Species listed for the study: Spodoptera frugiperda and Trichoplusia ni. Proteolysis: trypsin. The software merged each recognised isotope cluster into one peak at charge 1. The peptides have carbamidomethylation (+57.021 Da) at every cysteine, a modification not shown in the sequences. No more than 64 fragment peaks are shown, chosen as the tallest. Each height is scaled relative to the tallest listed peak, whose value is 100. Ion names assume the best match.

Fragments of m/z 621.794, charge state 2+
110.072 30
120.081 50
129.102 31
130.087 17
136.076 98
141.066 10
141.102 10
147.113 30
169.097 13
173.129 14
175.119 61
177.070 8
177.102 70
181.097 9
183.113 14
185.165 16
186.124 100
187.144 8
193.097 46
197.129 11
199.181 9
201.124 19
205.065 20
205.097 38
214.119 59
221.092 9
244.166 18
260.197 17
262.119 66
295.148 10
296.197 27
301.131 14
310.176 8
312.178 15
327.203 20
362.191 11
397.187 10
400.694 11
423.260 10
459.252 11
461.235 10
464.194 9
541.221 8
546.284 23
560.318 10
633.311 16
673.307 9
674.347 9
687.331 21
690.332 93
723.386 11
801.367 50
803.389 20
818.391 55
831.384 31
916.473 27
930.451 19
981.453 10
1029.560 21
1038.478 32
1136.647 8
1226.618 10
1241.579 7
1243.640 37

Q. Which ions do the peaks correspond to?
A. [(110.072, "Imm-H"), (129.102, "y_1-H2O"), (130.087, "y_1-NH3"), (136.076, "Imm-Y"), (141.066, "b_2-CH4SO"), (147.113, "y_1"), (177.070, "a_2"), (205.065, "b_2"), (260.197, "y_2"), (362.191, "y_5++"), (423.260, "y_3"), (560.318, "y_4"), (723.386, "y_5")]

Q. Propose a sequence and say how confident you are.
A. M(+15.99)GSEVYHYLK
Confidence in the match: high

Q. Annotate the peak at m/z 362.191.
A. At m/z 362.191 the ion is y_5++, which denotes the last 5 residues (YHYLK), charge 2+.

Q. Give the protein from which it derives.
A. Enolase (LOC118269470, A0A9R0D522, Spodoptera frugiperda), residues 197 to 206; it is shared, with other genes numbering 2.

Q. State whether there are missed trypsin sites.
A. No missed cleavages.